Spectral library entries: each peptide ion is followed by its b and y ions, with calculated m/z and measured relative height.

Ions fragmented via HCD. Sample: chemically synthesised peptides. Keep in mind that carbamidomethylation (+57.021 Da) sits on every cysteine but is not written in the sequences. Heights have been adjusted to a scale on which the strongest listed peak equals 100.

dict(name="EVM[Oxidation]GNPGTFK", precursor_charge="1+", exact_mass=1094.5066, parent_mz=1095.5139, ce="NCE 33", msms=[(294.181, 4.0, "y2"), (376.154, 3.0, "b3"), (395.229, 5.0, "y3"), (433.175, 1.0, "b4"), (452.250, 3.0, "y4"), (547.218, 5.0, "b5"), (549.303, 100.0, "y5"), (663.346, 5.0, "y6"), (701.292, 2.0, "b7"), (720.367, 9.0, "y7"), (802.340, 2.0, "b8"), (867.403, 6.0, "y8"), (949.408, 1.0, "b9"), (966.471, 1.0, "y9")])

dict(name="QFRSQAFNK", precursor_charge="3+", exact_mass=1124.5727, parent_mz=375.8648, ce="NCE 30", msms=[(147.113, 60.0, "y1"), (204.616, 6.0, "y3^2"), (260.137, 3.0, "b4^2"), (261.156, 88.0, "y2"), (408.224, 65.0, "y3"), (425.730, 8.0, "y7^2"), (432.235, 3.0, "b3"), (433.219, 3.0, "b7^2"), (479.261, 40.0, "y4"), (490.241, 11.0, "b8^2"), (499.264, 16.0, "y8^2"), (519.267, 100.0, "b4"), (694.352, 2.0, "y6"), (718.363, 3.0, "b6"), (865.432, 2.0, "b7")])

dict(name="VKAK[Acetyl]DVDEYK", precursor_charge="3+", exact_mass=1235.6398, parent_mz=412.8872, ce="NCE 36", msms=[(147.113, 72.0, "y1"), (228.171, 21.0, "b2"), (235.160, 3.0, "b4^2"), (292.674, 7.0, "b5^2"), (299.208, 10.0, "b3"), (310.176, 100.0, "y2"), (439.219, 14.0, "y3"), (469.313, 13.0, "b4"), (554.246, 52.0, "y4"), (569.293, 5.0, "y9^2"), (584.340, 46.0, "b5"), (653.314, 13.0, "y5"), (768.341, 12.0, "y6"), (938.447, 5.0, "y7"), (1009.484, 5.0, "y8")])